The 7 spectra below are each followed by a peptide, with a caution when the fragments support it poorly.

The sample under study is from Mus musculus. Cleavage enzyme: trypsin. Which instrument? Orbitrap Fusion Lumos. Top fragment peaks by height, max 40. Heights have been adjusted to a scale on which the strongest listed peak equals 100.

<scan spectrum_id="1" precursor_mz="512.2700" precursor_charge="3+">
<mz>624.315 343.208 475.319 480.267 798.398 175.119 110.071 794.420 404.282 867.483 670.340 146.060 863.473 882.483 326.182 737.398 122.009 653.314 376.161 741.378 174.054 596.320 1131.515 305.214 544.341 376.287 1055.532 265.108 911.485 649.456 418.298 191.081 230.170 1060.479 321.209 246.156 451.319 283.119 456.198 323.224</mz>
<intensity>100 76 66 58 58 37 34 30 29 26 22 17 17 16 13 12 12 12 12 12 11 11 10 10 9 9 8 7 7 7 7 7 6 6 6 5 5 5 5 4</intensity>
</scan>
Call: [+304.2071]-VAC[+45.9877]IGAW[+3.9949]HPAR (40%); something unlisted (60%)
Fragment annotation: [(624.315, "b(3)"), (343.208, "y(3)"), (475.319, "b(2)"), (480.267, "y(4)"), (798.398, "y(7)"), (175.119, "y(1)"), (110.071, "imm. H"), (794.420, "b(5)"), (404.282, "b(1)"), (670.340, "y(5)"), (326.182, "y(3)-NH3"), (737.398, "b(4)"), (653.314, "y(5)-NH3"), (741.378, "y(6)"), (596.320, "a(3)"), (1131.515, "y(10)"), (305.214, "intact tag"), (376.287, "a(1)"), (1055.532, "b(7)"), (911.485, "y(8)"), (1060.479, "y(9)"), (246.156, "y(2)"), (456.198, "int GAW[+3.9949]H")]

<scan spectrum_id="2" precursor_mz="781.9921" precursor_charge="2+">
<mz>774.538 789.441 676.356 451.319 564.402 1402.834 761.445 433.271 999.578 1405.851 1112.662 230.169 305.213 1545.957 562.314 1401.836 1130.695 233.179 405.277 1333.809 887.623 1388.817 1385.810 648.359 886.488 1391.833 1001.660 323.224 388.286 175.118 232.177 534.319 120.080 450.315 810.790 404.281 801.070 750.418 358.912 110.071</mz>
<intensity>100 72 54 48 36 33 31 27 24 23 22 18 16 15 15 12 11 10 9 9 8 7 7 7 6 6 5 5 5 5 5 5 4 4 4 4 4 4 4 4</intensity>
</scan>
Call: (+304.21)-QENLPILK(+304.21) (99%)
Monoisotopic mass: 1561.9689 Da; Explained intensity: 70%; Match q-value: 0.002; Species: Mus musculus; Order taken from the database: none
Fragment annotation: [(774.538, "y(4)"), (789.441, "b(4)"), (676.356, "b(3)"), (451.319, "y(1)"), (564.402, "y(2)"), (761.445, "a(4)"), (433.271, "b(1)"), (999.578, "b(6)"), (1112.662, "b(7)"), (305.213, "intact tag"), (562.314, "b(2)"), (405.277, "a(1)"), (887.623, "y(5)"), (648.359, "a(3)"), (886.488, "b(5)"), (1001.660, "y(6)"), (534.319, "a(2)")]

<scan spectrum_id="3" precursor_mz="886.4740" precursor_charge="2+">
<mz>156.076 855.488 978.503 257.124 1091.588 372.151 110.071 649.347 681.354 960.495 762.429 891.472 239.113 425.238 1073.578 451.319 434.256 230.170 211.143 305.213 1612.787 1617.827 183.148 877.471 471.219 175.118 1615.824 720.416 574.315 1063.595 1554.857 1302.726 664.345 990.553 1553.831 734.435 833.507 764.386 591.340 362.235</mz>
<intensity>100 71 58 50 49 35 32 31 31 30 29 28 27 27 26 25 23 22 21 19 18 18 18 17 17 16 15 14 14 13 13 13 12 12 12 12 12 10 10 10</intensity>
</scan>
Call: (+304.21)-ETNLESLPLVDTH (99%)
Monoisotopic mass: 1770.9324 Da; Explained intensity: 69%; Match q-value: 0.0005; Species: Mus musculus; Order taken from the database: T2-N3, P8-L9
Fragment annotation: [(156.076, "y(1)"), (978.503, "b(6)"), (257.124, "y(2)"), (1091.588, "b(7)"), (372.151, "y(3)"), (110.071, "imm. H"), (649.347, "b(3)"), (681.354, "y(6)"), (960.495, "b(6)-H2O"), (762.429, "b(4)"), (891.472, "b(5)"), (239.113, "y(2)-H2O"), (425.238, "int PLVD"), (1073.578, "b(7)-H2O"), (434.256, "b(1)"), (211.143, "int LP"), (305.213, "intact tag"), (183.148, "int LP-CO"), (877.471, "prec-H2O++"), (471.219, "y(4)"), (1063.595, "a(7)"), (734.435, "a(4)")]

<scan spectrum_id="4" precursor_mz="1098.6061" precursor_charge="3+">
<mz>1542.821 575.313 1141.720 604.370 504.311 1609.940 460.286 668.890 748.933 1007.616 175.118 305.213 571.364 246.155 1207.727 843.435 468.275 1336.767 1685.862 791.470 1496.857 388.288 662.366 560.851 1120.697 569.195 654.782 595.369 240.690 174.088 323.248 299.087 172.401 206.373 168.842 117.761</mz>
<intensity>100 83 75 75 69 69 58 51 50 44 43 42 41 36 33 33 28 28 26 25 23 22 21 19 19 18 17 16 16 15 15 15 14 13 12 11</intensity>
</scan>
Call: [+304.2071]-YAGLK[+304.2071]PEELPTC[+45.9877]ESLK[+304.2071]DTIAR at M+1 (90%)
Species: Mus musculus
Fragment annotation: [(575.313, "y(5)"), (1141.720, "b(5)"), (604.370, "y(8)++"), (504.311, "y(6)++"), (1609.940, "b(9)"), (460.286, "y(4)"), (668.890, "y(9)++"), (748.933, "b(8)++"), (1007.616, "y(6)"), (175.118, "y(1)"), (305.213, "intact tag"), (571.364, "b(5)++"), (246.155, "y(2)"), (1207.727, "y(8)"), (468.275, "b(1)"), (1336.767, "y(9)"), (1496.857, "b(8)"), (560.851, "y(7)++"), (1120.697, "y(7)"), (595.369, "y(8)-H2O++")]

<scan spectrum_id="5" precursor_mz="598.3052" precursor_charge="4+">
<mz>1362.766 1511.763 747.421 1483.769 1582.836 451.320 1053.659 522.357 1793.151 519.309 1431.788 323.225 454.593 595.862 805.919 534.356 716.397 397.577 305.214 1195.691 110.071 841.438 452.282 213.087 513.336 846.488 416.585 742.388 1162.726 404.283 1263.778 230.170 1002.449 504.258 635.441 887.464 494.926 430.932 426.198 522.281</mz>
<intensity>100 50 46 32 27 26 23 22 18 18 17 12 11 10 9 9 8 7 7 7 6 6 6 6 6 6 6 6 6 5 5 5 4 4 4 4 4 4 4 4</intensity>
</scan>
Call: (+304.21)-VDIDVPDVNVEGPDM(+15.99)K(+304.21) and an aluminium ion in place of three protons (+23.958 Da), position not fixed by the fragments (35%); (+304.21)-VDIDVPDVNVEGP(+15.99)DMK(+304.21) with an aluminium ion in place of three protons (+23.958 Da); the site is not settled (5%); something unlisted (60%)
The fragments leave the site open.
Fragment annotation, assuming the first: [(747.421, "b(4)"), (451.320, "y(1)"), (519.309, "b(2)"), (534.356, "y(2)-CH4SO"), (305.214, "intact tag"), (846.488, "b(5)"), (404.283, "b(1)"), (1002.449, "y(6)-H2O")]

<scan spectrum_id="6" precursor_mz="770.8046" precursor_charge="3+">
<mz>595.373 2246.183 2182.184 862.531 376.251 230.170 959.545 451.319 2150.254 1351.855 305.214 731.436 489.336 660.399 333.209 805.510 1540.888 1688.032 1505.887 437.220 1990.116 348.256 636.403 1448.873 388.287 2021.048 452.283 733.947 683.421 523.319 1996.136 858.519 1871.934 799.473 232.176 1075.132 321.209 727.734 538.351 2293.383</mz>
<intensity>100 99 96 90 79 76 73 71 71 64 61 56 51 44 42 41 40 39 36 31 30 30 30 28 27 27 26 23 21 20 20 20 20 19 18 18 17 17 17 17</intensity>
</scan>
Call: (+304.21)-ALGNAIDGK(+304.21)GPIGSK(+304.21) (99%)
Monoisotopic mass: 2309.3889 Da; Explained intensity: 52%; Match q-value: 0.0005; Species: Mus musculus; Order taken from the database: G3-N4, G8-K9, P11-I12
Fragment annotation: [(595.373, "y(3)"), (862.531, "y(6)"), (376.251, "b(1)"), (959.545, "b(7)"), (451.319, "y(1)"), (1351.855, "y(8)"), (305.214, "intact tag"), (731.436, "b(5)"), (489.336, "b(2)"), (660.399, "b(4)"), (805.510, "y(5)"), (1505.887, "b(10)"), (348.256, "a(1)"), (1448.873, "b(9)"), (733.947, "y(9)++"), (858.519, "b(12)++"), (538.351, "y(2)")]

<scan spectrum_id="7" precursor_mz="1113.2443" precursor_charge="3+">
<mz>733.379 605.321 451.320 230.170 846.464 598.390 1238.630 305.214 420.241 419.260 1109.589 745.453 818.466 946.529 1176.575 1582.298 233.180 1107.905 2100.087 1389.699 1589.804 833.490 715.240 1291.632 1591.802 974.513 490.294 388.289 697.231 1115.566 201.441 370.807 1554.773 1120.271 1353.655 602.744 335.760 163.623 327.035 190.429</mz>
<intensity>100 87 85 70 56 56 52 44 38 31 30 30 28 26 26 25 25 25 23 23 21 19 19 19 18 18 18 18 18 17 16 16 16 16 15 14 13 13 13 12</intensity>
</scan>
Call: (+304.21)-NAN(+0.98)QIQSDNVYK(+304.21)DEYNSFFK(+304.21) (85%); (+304.21)-N(+0.98)ANQIQSDNVYK(+304.21)DEYNSFFK(+304.21) (10%)
The fragments leave the site open.
Monoisotopic mass: 3336.7084 Da; Explained intensity: 62%; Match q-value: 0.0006; Species: Mus musculus; Order taken from the database: S7-D8, N9-V10, Y11-K12, N16-S17
Fragment annotation, assuming the first: [(733.379, "b(4)"), (605.321, "b(3)"), (451.320, "y(1)"), (846.464, "b(5)"), (598.390, "y(2)"), (1238.630, "y(7)"), (305.214, "intact tag"), (419.260, "b(1)"), (1109.589, "y(6)"), (745.453, "y(3)"), (818.466, "a(5)"), (946.529, "y(5)"), (1176.575, "b(8)"), (2100.087, "b(13)"), (1389.699, "b(10)"), (974.513, "b(6)"), (490.294, "b(2)"), (1353.655, "y(8)")]